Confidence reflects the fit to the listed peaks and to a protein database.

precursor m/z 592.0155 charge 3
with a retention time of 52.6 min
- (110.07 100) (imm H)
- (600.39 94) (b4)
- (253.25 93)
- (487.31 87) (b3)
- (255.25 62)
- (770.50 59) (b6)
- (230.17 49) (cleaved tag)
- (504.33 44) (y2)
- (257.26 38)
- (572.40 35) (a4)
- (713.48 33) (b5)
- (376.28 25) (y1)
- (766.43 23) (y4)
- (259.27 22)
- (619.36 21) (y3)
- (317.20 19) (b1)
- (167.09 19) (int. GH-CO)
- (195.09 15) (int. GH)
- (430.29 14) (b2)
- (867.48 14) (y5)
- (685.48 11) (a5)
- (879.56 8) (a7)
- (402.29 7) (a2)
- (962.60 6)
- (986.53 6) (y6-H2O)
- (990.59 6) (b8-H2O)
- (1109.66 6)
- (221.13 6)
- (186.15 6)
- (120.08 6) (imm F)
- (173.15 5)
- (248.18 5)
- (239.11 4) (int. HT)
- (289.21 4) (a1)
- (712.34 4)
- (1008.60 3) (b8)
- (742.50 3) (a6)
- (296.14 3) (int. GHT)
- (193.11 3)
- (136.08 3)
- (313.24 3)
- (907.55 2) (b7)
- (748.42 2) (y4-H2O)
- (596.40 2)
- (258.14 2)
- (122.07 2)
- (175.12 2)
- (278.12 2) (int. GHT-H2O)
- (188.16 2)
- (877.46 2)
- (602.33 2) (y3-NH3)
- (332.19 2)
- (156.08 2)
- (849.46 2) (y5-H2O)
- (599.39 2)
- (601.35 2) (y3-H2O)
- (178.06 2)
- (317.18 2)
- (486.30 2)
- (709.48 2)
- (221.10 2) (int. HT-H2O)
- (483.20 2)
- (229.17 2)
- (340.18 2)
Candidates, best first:
1. (+229.16)-SIGLIGHTFDQK(+229.16): near certain, 99%
PTMs: a TMT 6/10/11-plex tag on the N-terminus and a TMT 6/10/11-plex tag on K12
Formula: C75[13C]8H134N18[15N]2O22
Backbone bonds with an ion: 11 of 11
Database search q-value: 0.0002
Protein: ATP citrate synthase (KIW84_014433, A0A9D5BMQ5)
Residues: 579-590
Taxon: Pisum sativum
Precursor neutral mass: 1773.025 Da

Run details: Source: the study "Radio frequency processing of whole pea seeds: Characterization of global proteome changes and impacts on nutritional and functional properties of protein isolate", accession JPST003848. The sample is from Lathyrus oleraceus subsp. oleraceus. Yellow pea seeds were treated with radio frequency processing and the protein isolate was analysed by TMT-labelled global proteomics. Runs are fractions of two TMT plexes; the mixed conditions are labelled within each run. Experimental condition: material: seed protein isolate. Digestion: trypsin. MS used: Q Exactive.